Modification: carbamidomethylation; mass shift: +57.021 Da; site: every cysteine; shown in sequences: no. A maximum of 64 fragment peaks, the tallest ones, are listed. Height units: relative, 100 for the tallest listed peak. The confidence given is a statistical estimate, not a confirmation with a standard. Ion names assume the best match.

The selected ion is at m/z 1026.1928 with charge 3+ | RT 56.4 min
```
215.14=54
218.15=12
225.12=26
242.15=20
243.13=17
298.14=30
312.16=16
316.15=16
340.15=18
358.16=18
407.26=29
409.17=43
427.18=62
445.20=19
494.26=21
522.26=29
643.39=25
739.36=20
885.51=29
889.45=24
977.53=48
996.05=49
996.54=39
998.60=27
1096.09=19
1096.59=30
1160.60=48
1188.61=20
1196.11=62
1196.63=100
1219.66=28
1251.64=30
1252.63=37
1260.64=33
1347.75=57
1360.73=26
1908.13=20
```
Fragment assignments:
y3 +FIK 407.26
y8 977.53
y10 +EL 1219.66
y11 +K 1347.75
y17^2 996.05
y19^2 +AE 1096.09
y20^2 +E 1160.60
y21^2 +A 1196.11
b2 +EL 243.13
b3 +D 358.16
b4 +S 445.20
y22-NH3^2 1251.64
b2-H2O 225.12
b3-H2O 340.15
b4-H2O 427.18
b7-H2O 739.36
a2 215.14
int LQ 242.15
int LDS-H2O 298.14
int LDS 316.15
y19^2 iso1 1096.59
Sequence: ELDSLQAEAESLENTVKELAEQLEFIK - very likely, 90%
Modified residues: none; Chemical formula: C134H218N32O50; Calculated mass: 3075.5500 Da; Mass error: +2.1 ppm; Bonds covered: 11 of 26; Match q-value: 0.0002; Neutral mass: 3075.557 Da

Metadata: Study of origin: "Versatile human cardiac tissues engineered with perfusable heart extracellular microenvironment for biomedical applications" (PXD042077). Sample organism: Sus scrofa domesticus. Porcine hearts decellularized and processed to ECM hydrogel; bottom-up proteomics digestion; LC-MS/MS on Q Exactive HF. Recorded for this sample: material: decellularized heart extracellular matrix hydrogel. The digestion used trypsin. Mass spectrometer Q Exactive HF, fragmentation HCD.